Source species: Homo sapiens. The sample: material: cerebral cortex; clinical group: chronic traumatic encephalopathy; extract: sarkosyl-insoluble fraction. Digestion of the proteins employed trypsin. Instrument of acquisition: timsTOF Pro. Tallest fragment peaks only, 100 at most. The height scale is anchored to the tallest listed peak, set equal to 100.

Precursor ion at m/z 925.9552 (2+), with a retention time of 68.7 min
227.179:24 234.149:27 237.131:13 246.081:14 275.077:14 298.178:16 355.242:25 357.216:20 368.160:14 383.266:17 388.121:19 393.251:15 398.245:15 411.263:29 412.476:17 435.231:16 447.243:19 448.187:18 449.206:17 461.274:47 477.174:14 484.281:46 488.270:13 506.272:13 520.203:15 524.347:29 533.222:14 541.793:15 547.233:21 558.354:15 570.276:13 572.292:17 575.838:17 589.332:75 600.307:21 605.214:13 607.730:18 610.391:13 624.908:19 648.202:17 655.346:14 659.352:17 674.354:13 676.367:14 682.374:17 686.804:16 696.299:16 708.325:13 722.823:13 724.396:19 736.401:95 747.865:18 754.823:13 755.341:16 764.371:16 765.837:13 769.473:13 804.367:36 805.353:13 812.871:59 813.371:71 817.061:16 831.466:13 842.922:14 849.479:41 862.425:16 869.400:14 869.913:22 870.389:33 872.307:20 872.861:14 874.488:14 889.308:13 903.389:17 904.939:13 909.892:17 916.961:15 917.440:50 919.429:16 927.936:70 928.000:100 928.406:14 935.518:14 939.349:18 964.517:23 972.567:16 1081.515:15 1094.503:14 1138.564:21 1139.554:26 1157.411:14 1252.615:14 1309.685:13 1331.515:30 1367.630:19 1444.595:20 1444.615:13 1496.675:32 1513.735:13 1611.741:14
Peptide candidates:
1) LLQEDNC[Propionamide]DIFQNLSK: 99%
Formula: C79H127N21O28S
Calculated mass: 1849.8880 Da
Precursor mass error: +4.2 ppm
Explained intensity: 33%
Bonds covered: 12 of 14
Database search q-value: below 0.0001
Source protein: 3',5'-cyclic-AMP phosphodiesterase 4A (PDE4A, P27815)
Protein's organism: Homo sapiens
Measured neutral mass: 1849.896 Da
Marked peaks:
m/z 234.149: y2+
m/z 461.274: y4+
m/z 589.332: y5+
m/z 736.401: y6+
m/z 849.479: y7+
m/z 964.517: y8+
m/z 1138.564: y9+
m/z 1252.615: y10+
m/z 1367.630: y11+
m/z 1496.675: y12+
m/z 812.871: y13++
m/z 869.400: y14++
m/z 227.179: b2+
m/z 484.281: b4+
m/z 831.466: y7-H2O+
m/z 804.367: y13-NH3++
m/z 916.961: parent-H2O++
m/z 917.440: parent-NH3++
m/z 813.371: y13++ M+1